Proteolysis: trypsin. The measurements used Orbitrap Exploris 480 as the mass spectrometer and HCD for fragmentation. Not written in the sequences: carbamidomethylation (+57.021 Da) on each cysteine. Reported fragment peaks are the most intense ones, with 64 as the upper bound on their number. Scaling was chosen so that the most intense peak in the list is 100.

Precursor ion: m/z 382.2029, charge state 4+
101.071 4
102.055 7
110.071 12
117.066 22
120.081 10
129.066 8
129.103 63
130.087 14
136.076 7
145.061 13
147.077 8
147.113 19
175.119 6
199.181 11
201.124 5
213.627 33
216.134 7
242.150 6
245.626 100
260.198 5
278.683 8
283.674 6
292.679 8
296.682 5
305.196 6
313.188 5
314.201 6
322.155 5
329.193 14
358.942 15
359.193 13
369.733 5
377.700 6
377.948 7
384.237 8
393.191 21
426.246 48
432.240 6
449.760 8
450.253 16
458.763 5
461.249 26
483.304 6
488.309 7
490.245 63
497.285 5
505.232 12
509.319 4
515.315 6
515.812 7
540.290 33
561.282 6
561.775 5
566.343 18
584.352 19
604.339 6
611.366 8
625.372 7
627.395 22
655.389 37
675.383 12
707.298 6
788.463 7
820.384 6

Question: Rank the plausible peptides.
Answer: GSSSKPDELHDIIK
Probability: 0.99

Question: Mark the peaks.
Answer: 147.113 -> y1, 260.198 -> y2, 488.309 -> y4, 625.372 -> y5, 313.188 -> y5^2+, 369.733 -> y6^2+, 540.290 -> y9^2+, 604.339 -> y10^2+, 432.240 -> y11^3+, 461.249 -> y12^3+, 145.061 -> b2, 129.103 -> y1-18, 130.087 -> y1-17, 117.066 -> a2, 377.700 -> prec-18^4+, 377.948 -> prec-17^4+, 707.298 -> PDELHD internal, 102.055 -> Imm-E, 110.071 -> Imm-H
Another precursor seems to contribute: GGLRVTAPAM(ox)R, 3+, precursor 382.21. Ions: 175.119 -> y1, 322.155 -> y2, 384.237 -> b4, 393.191 -> y3, 483.304 -> b5, 490.245 -> y4, 561.282 -> y5, 584.352 -> b6, 655.389 -> b7